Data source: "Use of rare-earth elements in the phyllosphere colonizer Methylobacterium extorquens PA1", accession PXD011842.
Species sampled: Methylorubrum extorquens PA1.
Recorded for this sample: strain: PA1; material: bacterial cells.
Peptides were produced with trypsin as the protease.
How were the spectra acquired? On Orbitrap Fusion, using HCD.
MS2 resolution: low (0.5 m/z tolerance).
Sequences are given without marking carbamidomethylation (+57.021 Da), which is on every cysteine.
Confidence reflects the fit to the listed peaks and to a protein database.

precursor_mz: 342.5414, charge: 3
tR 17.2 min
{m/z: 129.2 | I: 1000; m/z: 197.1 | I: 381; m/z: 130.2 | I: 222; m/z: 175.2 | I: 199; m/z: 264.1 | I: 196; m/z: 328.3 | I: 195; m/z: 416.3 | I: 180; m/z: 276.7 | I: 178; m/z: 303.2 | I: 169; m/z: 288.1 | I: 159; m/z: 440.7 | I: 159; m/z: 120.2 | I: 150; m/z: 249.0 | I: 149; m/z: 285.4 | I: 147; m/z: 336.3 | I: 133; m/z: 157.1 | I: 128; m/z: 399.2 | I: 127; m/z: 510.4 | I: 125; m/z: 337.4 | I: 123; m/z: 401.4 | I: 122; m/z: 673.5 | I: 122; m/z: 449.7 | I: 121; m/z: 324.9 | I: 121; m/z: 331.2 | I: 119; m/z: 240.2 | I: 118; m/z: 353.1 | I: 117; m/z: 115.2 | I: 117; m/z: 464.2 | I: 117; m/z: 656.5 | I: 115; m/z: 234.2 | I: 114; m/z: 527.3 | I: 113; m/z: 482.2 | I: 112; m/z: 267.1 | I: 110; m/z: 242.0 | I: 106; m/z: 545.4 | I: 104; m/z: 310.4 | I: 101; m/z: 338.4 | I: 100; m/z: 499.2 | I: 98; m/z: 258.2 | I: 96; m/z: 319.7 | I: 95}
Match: [Gln->pyro-Glu]-QLKEQLRK [0.99]
Modifications: cyclisation to pyroglutamate on the N-terminus | Chemical formula: C45H80N14O13 | Monoisotopic mass: 1024.6029 Da | Error: -0.5 ppm | Explained intensity: 36% | Neutral mass: 1024.602 Da | Order taken from the database: Q1-L2, R7-K8
What each peak is:
mz,ion
303.2,y2
416.3,y3
673.5,y5
401.4,y6^2+
482.2,b4
129.2,y1-H2O
399.2,y3-NH3
197.1,a2
353.1,b3 or b6-H2O^2+